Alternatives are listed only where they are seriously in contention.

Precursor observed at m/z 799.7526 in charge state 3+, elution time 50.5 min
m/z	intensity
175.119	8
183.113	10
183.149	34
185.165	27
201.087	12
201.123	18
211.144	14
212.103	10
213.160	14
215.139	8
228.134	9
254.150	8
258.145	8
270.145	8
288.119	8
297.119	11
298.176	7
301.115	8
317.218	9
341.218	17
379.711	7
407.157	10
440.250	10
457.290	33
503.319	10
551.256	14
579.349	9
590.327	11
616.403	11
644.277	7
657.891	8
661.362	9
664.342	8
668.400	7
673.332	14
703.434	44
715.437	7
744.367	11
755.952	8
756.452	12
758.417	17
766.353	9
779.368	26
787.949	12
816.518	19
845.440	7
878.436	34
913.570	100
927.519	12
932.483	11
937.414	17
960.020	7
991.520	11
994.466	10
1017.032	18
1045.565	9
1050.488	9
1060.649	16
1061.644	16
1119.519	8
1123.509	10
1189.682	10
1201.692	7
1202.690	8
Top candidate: IVQYDM(ox)GNLSAEFPISLSVAVK
Conf.: 0.99
Modified residues: oxidation on M6
Elemental formula: C108H173N25O34S
Calculated monoisotopic mass: 2396.2297 Da
Share of listed intensity explained: 56%
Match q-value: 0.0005
Protein match: Large ribosomal subunit protein uL16 (rpl10e, O27191)
Residues: 19-40
Fragment matches: 317.218 y3; 503.319 y5; 616.403 y6; 703.434 y7; 816.518 y8; 913.570 y9; 457.290 y9^2; 1060.649 y10; 1189.682 y11; 787.949 y15^2; 213.160 b2; 341.218 b3; 937.414 b8; 1050.488 b9; 1119.519 b10-H2O; 185.165 a2; 183.113 internal-LS-H2O; 183.149 internal-PI-CO; 201.087 internal-AE; 201.123 internal-LS; 211.144 internal-PI; 228.134 internal-VQ; 258.145 internal-SVA; 288.119 internal-SAE; 298.176 internal-PIS; 407.157 internal-QYD; 1061.644 y10 iso1

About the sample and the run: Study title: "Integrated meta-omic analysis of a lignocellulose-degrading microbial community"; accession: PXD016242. Proteins were proteolysed with trypsin. Precursors were fragmented using HCD; instrument: Q Exactive.